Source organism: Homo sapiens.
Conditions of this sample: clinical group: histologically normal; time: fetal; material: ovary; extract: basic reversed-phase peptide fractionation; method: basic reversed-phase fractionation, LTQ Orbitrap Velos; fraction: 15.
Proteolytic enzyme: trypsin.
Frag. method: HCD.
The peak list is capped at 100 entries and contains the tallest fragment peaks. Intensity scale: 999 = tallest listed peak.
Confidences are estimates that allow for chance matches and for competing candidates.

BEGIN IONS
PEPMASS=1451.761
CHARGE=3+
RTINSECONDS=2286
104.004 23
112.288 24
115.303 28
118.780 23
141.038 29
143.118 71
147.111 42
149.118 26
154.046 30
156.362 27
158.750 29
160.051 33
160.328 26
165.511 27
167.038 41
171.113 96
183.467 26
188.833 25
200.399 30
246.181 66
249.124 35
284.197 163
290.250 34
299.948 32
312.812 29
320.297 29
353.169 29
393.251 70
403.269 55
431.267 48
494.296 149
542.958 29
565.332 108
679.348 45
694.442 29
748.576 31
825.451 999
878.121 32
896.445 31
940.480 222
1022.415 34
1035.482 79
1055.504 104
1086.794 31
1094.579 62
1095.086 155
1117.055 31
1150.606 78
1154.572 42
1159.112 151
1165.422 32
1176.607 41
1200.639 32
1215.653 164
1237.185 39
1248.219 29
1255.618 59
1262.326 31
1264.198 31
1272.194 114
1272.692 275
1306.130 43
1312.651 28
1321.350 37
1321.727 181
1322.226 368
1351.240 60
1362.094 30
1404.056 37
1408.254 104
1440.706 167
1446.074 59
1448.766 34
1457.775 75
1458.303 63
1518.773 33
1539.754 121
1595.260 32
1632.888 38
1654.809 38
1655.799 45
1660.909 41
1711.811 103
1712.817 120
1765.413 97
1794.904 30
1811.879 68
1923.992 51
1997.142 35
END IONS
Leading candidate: AVLFC(+57.02)LSEDKKNIILEEGKEILVGDVGQTVDDPYATFVK (0.99)
Formula: C196H314N46O63S | Backbone bonds with an ion: 22 of 38 | Protein: Cofilin-1 (CFL1, P23528) | Protein's organism: Homo sapiens | Residues whose order the peaks leave open: A1-V2, C5-D9, K10-K19, G27-Q28, P33-Y34
Peak annotations:
143.118 a2+
147.111 y1+
171.113 b2+
246.181 y2+
249.124 int. TF
284.197 b3+
393.251 y3+
403.269 a4+
431.267 b4+
494.296 y4+
565.332 y5+
679.348 int. PYATFV
825.451 y7+
940.480 y8+
1035.482 b9+
1055.504 y9+
1094.579 b19++
1095.086 b19++ isotope
1150.606 b20-NH3++
1154.572 y10+
1159.112 b20++
1215.653 b21++
1255.618 y11+
1272.194 b22++
1272.692 b22++ isotope
1321.727 b23++
1322.226 b23++ isotope
1440.706 y13+
1446.074 precursor-NH3+++
1448.766 b26-NH3++
1539.754 y14+
1654.809 y15+
1655.799 y15+ isotope
1711.811 y16+
1712.817 y16+ isotope
1923.992 y18+